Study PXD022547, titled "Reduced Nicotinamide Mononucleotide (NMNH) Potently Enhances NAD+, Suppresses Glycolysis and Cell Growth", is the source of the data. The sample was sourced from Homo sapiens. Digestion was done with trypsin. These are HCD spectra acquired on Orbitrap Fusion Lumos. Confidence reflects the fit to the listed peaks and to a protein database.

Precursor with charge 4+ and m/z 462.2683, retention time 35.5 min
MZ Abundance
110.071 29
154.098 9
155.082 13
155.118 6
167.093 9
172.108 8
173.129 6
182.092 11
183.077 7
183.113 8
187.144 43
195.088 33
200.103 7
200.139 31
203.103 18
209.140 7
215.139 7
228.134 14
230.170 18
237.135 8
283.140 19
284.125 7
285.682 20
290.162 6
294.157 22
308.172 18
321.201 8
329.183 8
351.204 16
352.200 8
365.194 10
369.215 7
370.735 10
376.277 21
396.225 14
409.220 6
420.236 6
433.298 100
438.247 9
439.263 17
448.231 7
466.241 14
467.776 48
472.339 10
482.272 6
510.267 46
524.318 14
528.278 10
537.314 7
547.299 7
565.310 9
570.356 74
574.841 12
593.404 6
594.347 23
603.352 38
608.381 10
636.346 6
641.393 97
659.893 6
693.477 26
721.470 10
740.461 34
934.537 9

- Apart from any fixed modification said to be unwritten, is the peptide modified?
  Yes, modified as follows: a TMT 6/10/11-plex tag on K16.

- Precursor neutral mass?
  Neutral mass: 1845.044 Da; formula: (m/z − 1.00728) × 4.

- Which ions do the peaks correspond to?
  y1 376.28
y2 433.30
y3 570.36
y3^2 285.68
y4 641.39
y4^2 321.20
y5 740.46
y5^2 370.74
y6^2 439.26
y7 934.54
y7^2 467.78
y8^2 524.32
y9^2 574.84
y10^2 603.35
y11^2 659.89
b2 200.10
b5 528.28
y10-H2O^2 594.35
b2-H2O 182.09
b2-NH3 183.08
b3-H2O 283.14
b3-NH3 284.13
b4-H2O 396.23
b5-H2O 510.27
a2 172.11
int. GH-CO 167.09
int. TI-CO 187.14
int. GH 195.09
int. IN-CO 200.14
int. HV-CO 209.14
int. TI 215.14
int. IN 228.13
int. HV 237.14
int. GHV 294.16
int. IGH 308.17
int. TIN 329.18
int. GHVA 365.19
int. TIGH 409.22
imm. H 110.07
cleaved tag 230.17

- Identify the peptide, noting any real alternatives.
  #1 QATINIGTIGHVAHGK(tmt) | very strong, 99%

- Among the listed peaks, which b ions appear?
  b2 and b5.